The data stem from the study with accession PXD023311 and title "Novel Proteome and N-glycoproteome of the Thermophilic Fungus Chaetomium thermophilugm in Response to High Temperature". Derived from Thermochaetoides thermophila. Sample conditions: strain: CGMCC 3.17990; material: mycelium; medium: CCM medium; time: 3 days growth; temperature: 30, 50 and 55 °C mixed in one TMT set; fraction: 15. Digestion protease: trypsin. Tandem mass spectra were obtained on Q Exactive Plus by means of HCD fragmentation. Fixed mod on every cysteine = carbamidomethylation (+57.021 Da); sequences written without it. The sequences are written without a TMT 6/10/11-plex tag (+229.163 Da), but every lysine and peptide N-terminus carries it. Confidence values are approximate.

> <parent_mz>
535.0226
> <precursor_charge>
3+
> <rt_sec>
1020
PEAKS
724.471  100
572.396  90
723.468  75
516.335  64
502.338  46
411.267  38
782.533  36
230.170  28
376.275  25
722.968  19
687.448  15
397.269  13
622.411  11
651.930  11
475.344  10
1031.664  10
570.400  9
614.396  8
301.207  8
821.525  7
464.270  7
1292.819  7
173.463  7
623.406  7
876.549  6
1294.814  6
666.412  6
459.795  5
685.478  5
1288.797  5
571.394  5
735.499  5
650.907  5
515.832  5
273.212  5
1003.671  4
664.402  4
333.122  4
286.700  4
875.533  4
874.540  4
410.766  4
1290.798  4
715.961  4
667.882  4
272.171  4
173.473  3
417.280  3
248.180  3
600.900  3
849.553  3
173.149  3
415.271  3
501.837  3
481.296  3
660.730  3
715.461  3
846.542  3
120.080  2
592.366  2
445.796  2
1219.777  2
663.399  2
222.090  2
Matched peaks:
376.275  y1 +K
475.344  y2 +V
572.396  y3 +P
286.700  y3++
685.478  y4 +I
782.533  y5 +P
570.400  y6++ +K
651.930  y7++ +Y
301.207  b1 +A
464.270  b2 +Y
821.525  b3 +K
411.267  b3++
459.795  b4++ +P
1031.664  b5 +I
516.335  b5++
614.396  b7++ +PV
273.212  a1
1003.671  a5
230.170  cleaved tag
Peptide: AYKPIPVK
Confidence: 0.99
Other possibilities: none close
PTMs: only the fixed ones | Calculated mass: 1602.0477 Da | Share of listed intensity explained: 47% | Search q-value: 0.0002 | Measured neutral mass: 1602.046 Da | Order not fixed by the main ion series: none